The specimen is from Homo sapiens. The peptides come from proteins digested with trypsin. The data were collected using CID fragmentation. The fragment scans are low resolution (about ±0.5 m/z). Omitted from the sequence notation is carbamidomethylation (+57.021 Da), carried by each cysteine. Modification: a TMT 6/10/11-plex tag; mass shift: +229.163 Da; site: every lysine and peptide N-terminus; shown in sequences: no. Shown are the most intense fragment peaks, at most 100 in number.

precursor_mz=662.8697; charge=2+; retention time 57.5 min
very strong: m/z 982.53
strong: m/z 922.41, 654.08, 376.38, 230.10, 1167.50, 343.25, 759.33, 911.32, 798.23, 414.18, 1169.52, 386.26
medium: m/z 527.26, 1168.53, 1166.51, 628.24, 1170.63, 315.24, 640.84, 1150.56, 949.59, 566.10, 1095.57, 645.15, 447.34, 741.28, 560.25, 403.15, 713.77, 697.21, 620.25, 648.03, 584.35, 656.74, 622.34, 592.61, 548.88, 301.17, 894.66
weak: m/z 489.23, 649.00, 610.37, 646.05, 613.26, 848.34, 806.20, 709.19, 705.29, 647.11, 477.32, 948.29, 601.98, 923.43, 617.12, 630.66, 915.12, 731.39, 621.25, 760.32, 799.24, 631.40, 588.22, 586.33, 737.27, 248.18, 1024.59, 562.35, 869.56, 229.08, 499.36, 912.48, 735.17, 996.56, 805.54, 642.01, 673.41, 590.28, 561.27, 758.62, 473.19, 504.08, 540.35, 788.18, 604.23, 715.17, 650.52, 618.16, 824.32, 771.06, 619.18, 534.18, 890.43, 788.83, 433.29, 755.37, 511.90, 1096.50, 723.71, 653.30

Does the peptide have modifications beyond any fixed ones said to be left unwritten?
None.

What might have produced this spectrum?
* IALTMYPMR 99%

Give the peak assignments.
982.53  y8
922.41  b6
654.08  p-H2O++
343.25  b1
759.33  b5
911.32  y7
798.23  y6
414.18  b2
386.26  a2
527.26  b3
628.24  b4
315.24  a1
1150.56  b8
566.10  y4
741.28  b5-H2O
403.15  y3
697.21  y5
610.37  b4-H2O
923.43  b6 13C
731.39  a5
760.32  b5 13C
799.24  y6 13C
499.36  a3
912.48  y7 13C

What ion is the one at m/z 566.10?
m/z 566.10 is due to y4, that is, the last 4 residues (YPMR), charge 1+.

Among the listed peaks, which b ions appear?
b1, b2, b3, b4, b5, b6 and b8.

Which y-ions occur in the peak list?
y3, y4, y5, y6, y7 and y8.